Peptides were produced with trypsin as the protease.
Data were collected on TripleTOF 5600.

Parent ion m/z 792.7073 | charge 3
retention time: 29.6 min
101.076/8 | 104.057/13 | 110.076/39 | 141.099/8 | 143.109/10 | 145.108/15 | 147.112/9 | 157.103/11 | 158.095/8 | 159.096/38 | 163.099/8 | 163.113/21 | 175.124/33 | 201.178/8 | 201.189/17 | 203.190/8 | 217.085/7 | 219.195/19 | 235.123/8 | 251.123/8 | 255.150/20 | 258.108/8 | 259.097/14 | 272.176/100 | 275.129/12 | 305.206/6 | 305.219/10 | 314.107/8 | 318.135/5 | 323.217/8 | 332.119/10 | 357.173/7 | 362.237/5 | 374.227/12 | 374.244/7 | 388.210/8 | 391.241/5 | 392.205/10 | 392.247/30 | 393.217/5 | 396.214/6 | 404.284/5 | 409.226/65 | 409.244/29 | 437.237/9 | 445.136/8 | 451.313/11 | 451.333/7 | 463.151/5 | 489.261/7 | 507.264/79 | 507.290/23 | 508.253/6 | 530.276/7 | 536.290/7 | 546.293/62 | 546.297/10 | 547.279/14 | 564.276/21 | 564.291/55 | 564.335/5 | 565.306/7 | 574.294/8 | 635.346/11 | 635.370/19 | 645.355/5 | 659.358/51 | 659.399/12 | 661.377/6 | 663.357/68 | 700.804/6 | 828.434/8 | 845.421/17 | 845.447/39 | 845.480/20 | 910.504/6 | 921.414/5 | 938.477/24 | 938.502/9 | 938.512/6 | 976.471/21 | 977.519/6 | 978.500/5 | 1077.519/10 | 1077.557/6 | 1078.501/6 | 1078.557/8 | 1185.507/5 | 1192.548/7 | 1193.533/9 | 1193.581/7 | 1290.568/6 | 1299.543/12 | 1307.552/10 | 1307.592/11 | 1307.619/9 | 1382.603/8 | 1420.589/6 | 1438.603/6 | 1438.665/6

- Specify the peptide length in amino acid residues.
  Number of residues: 17.

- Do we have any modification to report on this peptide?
  Yes, the peptide bears an iTRAQ 8-plex tag on the N-terminus and deamidation on N2.

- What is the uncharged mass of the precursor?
  The value is 2375.100 Da, the product of (m/z − 1.00728) and 3.

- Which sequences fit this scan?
  (+304.21)-SN(+0.98)GVQFMDDTMWLHHPR
Assignment confidence: 0.99

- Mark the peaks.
  - y1-NH3, 158.095
- y2, 272.176
- int(LHH), 388.210
- y3-NH3, 392.205
- b1, 392.247
- y3, 409.226
- int(MDDT), 463.151
- b2-H2O, 489.261
- b2, 507.264
- y8-H2O++, 530.276
- a3, 536.290
- y4, 546.293
- b3, 564.291
- b4-H2O, 645.355
- y5, 659.358
- b4, 663.357
- y6-NH3, 828.434
- y6, 845.447
- b6, 938.477
- y7, 976.471
- y8, 1077.557
- y9, 1192.548
- y10-NH3, 1290.568
- y10, 1307.592
- b10-H2O, 1382.603
- y11, 1438.603